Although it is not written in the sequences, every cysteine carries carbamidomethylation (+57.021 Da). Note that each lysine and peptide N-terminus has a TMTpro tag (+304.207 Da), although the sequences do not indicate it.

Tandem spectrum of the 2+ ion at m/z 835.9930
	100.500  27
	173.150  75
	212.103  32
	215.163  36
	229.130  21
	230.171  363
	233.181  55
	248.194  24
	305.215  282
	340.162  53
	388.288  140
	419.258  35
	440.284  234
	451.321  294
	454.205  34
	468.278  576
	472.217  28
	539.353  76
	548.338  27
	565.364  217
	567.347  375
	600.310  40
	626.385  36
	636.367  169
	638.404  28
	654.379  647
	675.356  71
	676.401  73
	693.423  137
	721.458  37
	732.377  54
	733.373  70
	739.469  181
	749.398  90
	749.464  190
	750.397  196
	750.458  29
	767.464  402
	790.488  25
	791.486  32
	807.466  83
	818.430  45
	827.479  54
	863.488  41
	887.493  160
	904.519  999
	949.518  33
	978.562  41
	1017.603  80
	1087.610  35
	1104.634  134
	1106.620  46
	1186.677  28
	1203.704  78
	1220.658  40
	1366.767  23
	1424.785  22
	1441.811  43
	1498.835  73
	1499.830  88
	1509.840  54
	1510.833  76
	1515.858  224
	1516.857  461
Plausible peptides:
1) YVSLPNQNK, 0.99
Modifications: only the fixed ones
Bond coverage: 8 of 8
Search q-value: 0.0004
Source protein: (Lyso)-N-acylphosphatidylethanolamine lipase (ABHD4, Q8TB40)
Taxon: Homo sapiens
Precursor neutral mass: 1669.971 Da
Residues the ladder does not order: none
Ions assigned:
  451.32 y1
  565.36 y2
  693.42 y3
  807.47 y4
  904.52 y5
  1017.60 y6
  1104.63 y7
  1203.70 y8
  468.28 b1
  567.35 b2
  654.38 b3
  767.46 b4
  978.56 b6
  1106.62 b7
  1220.66 b8
  548.34 y2-NH3
  676.40 y3-NH3
  887.49 y5-NH3
  1087.61 y7-NH3
  1186.68 y8-NH3
  636.37 b3-H2O
  440.28 a1
  539.35 a2
  626.39 a3
  739.47 a4
  827.48 p-NH3^2
  212.10 int(PN)
  340.16 int(PNQ)
  454.21 int(PNQN)
  305.22 whole tag

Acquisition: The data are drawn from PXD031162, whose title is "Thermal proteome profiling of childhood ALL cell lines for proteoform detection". Sample: Homo sapiens. The sample: material: cells; health: childhood B cell precursor acute lymphoblastic leukemia; extract: soluble protein after heat treatment; fraction: 56. The sample was digested using trypsin. Tandem mass spectra were obtained on Q Exactive HF by means of HCD fragmentation.